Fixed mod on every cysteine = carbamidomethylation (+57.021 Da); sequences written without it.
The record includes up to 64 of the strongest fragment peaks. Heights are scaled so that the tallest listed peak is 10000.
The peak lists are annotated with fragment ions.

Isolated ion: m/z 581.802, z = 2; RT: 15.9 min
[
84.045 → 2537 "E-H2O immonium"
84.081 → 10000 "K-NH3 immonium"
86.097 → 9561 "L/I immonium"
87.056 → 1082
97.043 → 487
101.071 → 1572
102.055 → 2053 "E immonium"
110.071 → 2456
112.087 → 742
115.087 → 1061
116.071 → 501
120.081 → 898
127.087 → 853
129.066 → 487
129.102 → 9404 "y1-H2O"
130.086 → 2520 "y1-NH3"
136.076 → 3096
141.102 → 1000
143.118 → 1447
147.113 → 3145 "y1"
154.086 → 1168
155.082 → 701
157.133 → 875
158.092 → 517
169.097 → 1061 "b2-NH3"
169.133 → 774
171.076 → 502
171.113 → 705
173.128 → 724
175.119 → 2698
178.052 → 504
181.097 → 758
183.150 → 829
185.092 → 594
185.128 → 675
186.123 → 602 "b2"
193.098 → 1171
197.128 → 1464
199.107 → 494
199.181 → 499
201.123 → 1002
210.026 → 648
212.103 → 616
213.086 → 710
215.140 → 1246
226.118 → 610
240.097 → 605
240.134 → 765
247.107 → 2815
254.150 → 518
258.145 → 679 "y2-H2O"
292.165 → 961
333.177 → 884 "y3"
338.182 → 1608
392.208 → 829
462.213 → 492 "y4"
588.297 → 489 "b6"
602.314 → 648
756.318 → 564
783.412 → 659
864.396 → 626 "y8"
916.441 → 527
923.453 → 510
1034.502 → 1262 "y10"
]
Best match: KGLSSDLEGEK
Probability correct: 0.99
Close rivals: none
Formula: C48H83N13O20 | Calculated monoisotopic mass: 1161.5877 Da | Share of listed intensity explained: 49% | From protein: A-kinase anchor protein 12 (AKAP12, Q02952) | Residues: 1494-1504 | Precursor neutral mass: 1161.589 Da | Order taken from the database: S4-D6, G9-E10

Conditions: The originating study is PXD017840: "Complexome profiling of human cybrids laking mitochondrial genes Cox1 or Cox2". Derived from Homo sapiens. Sample details: run type: fraction series; strain: 143B osteosarcoma-derived cybrid; genotype: lacking mitochondrial MT-CO1 (Cox1); extract: blue-native gel slice, in-gel tryptic digest; fraction: 32. Digestion of the proteins employed trypsin. Note that the data were acquired on Q Exactive with HCD fragmentation.